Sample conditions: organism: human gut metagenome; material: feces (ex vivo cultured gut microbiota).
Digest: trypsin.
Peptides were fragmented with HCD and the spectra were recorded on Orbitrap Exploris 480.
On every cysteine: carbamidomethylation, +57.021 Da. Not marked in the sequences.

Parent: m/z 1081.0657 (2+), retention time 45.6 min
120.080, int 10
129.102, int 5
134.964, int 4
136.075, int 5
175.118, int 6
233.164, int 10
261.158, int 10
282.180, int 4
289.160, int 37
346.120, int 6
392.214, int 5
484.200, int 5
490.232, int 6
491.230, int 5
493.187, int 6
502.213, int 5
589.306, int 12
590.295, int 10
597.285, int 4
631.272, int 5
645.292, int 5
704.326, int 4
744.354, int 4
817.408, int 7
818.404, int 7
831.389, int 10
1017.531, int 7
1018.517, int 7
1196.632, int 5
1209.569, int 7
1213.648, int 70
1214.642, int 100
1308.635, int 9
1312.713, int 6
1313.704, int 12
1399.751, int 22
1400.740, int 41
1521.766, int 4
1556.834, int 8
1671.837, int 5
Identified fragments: 175.118 (y1 +R), 289.160 (y2 +N), 490.232 (y4 +SN), 589.306 (y5 +V), 704.326 (y6 +D), 817.408 (y7 +L), 1017.531 (y9 +TV), 1213.648 (y11 +PV), 1312.713 (y12 +V), 1399.751 (y13 +S), 261.158 (b2 +IF), 1196.632 (y11-NH3), 645.292 (b6-H2O), 744.354 (b7-H2O), 831.389 (b8-H2O), 233.164 (a2), 493.187 (internal FTED), 120.080 (imm. F), 1214.642 (y11 M+1)
Top hit: IFTEDGVSVPVTVLDVSNNR
Match probability: 99%
Competing matches: nothing close
Modifications: none; Chemical formula: C94H153N25O33; Precursor mass error: +4.9 ppm; Explained intensity: 68%; Backbone bonds with an ion: 11 of 19; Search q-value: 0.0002; Neutral mass: 2160.117 Da; Order taken from the database: I1-F2, T3-V7, P10-V11, T12-V13, S17-N18